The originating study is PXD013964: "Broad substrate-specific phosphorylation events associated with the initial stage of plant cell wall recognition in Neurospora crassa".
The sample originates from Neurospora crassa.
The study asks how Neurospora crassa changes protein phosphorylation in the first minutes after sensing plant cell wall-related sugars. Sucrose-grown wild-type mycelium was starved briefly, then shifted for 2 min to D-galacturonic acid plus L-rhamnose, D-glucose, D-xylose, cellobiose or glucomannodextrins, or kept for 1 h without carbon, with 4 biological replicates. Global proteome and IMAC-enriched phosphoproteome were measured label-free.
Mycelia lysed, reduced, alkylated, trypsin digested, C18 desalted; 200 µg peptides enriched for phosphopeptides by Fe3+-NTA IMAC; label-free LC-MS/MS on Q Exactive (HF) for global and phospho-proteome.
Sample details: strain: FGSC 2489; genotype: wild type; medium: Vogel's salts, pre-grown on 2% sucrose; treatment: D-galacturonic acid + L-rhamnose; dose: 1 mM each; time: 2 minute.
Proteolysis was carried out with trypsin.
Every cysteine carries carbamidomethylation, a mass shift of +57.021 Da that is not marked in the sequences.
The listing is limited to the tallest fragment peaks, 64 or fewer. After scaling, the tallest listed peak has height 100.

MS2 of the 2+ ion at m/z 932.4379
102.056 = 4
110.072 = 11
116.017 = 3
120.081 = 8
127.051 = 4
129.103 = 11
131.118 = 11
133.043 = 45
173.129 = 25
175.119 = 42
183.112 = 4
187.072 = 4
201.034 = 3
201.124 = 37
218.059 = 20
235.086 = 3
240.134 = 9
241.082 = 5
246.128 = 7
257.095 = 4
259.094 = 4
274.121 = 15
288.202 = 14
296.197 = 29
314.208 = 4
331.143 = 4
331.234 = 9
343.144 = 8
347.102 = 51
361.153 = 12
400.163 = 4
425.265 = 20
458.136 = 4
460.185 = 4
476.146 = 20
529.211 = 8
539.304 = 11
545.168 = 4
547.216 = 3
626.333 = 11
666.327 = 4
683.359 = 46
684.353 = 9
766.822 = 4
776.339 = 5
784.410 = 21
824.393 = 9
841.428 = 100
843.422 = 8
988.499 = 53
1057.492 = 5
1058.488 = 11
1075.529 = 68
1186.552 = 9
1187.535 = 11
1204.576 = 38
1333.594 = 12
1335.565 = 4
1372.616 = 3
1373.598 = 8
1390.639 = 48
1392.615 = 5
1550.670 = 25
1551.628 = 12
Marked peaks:
ion	m/z
y8	841.428
y10	1075.529
y9	988.499
CGE internal	347.102
y13	1390.639
y6	683.359
imm(C(cam))	133.043
y1	175.119
y11	1204.576
b2	201.124
b3-H2O	296.197
a2	173.129
y14	1550.670
y7	784.410
y3	425.265
CGEE internal	476.146
CG internal	218.059
IC internal	274.121
y2	288.202
SIC internal	361.153
imm(H)	110.072
y5	626.333
y11-NH3	1187.535
y4	539.304
y8-NH3	824.393
y11-H2O	1186.552
imm(F)	120.081
y13-NH3	1373.598
SIC-H2O internal	343.144
IC-CO internal	246.128
EE-H2O internal	241.082
GE internal	187.072
ICG internal	331.143
b2-H2O	183.112
imm(E)	102.056
ICGE internal	460.185
y6-NH3	666.327
EE internal	259.094
b3	314.208
y13-H2O	1372.616
Likeliest peptide: LSICGEESFGTGSNHIR
Reliability: 99%
Calculated mass: 1862.8581 Da | Mass error: +1.7 ppm | Matched intensity: 85% | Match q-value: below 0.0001 | Protein match: Phosphoglucomutase (NCU10058, Q7SCJ9) | Location: 361-377 | Taxon: Neurospora crassa | Observed mass: 1862.861 Da